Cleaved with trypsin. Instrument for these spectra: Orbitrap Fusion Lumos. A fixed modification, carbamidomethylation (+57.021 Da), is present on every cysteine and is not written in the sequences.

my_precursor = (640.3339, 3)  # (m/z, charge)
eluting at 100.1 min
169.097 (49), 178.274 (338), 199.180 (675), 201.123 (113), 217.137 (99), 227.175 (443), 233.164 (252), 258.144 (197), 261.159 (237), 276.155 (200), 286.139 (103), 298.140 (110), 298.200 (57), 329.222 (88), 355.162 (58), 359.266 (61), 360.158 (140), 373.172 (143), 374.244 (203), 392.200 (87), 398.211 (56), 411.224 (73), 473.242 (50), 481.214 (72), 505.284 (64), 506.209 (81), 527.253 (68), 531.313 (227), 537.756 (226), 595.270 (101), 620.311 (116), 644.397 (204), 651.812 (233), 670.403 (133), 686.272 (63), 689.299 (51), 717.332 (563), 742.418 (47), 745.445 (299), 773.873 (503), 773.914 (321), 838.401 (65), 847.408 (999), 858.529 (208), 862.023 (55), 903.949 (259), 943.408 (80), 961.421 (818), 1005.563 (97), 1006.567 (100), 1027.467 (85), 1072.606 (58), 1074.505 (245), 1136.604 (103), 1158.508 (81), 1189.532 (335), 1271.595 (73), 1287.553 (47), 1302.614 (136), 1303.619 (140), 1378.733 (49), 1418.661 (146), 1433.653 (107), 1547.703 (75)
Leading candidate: GDLSPAELMM[Oxidation]LTIGDVIK
Reliability: 0.95
Elemental formula: C83H143N19O28S2 | Calculated mass: 1917.9791 Da | Matched intensity: 19% | Order not fixed by the main ion series: G1-L3, P5-A6, E7-L8, G14-D15, V16-K18
Fragment annotation:
a3 258.144
b3 286.139
b4-18 355.162
y3 359.266
b4 373.172
y5 531.313
y6 644.397
y7 745.445
y14^2 773.914
y8 858.529
y9 1005.563
y9+i 1006.567
y10-64 1072.606
y10 1136.604
y12 1378.733